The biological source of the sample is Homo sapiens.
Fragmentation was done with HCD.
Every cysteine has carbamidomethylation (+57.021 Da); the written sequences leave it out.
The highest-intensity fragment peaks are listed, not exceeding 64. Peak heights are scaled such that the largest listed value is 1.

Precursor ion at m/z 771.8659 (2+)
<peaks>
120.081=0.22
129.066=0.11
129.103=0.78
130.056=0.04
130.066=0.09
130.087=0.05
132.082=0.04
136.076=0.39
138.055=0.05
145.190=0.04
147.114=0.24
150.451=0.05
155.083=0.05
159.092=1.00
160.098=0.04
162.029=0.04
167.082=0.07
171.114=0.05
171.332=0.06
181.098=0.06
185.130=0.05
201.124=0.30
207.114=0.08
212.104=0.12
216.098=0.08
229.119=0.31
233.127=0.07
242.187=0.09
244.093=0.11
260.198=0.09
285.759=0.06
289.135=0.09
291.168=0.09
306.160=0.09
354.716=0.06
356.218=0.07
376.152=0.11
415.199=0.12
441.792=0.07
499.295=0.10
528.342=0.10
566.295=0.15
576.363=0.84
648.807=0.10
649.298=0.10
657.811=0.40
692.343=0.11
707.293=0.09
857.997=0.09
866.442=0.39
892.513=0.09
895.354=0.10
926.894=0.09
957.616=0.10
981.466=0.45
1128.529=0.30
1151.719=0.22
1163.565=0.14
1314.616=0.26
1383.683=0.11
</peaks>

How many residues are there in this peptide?
Number of residues: 13.

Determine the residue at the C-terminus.
Residue: lysine (K).

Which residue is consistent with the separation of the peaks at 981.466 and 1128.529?
The peaks are 147.063 apart, matching phenylalanine (F) with residue mass 147.068.

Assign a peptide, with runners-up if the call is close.
VEWFDGKDFQGSK - confident

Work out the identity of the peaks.
y1 (147.11) | y3 (291.17) | y5 (566.30) | y8 (866.44) | y9 (981.47) | y10 (1128.53) | y11 (1314.62) | y11++ (657.81) | b2 (229.12) | b3 (415.20) | y1-H2O (129.10) | y1-NH3 (130.09) | y11-H2O++ (648.81) | y11-NH3++ (649.30) | a2 (201.12) | immonium F (120.08) | immonium W (159.09) | immonium W isotope (160.10)

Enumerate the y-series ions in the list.
y1, y3, y5, y8, y9, y10 and y11.

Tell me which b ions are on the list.
b2 and b3.